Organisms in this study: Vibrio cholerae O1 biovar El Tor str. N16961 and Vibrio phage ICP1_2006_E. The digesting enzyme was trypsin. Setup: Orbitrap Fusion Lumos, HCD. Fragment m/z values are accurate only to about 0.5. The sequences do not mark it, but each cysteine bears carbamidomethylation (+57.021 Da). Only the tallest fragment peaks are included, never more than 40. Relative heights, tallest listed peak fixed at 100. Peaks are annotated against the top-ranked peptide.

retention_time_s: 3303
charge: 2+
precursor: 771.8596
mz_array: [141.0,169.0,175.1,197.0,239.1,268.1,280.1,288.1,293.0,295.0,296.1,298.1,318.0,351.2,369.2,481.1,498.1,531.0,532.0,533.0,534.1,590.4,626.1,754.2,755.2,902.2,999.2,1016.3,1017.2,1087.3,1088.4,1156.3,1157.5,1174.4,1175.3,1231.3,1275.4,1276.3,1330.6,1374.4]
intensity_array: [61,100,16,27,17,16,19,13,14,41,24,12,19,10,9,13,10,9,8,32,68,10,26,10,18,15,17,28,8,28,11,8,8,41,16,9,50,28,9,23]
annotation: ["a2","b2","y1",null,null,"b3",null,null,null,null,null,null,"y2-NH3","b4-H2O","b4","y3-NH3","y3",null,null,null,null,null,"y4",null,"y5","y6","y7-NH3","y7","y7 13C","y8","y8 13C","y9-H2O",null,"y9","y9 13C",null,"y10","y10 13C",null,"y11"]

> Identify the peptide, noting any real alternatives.
APVTSANFEQYCR (99%)

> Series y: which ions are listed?
y1, y3, y4, y5, y6, y7, y8, y9, y10 and y11.

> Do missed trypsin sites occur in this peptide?
None.

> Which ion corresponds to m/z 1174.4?
For m/z 1174.4, the assignment is y9: the last 9 residues (SANFEQYCR), charge 1+.

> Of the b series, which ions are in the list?
b2, b3 and b4.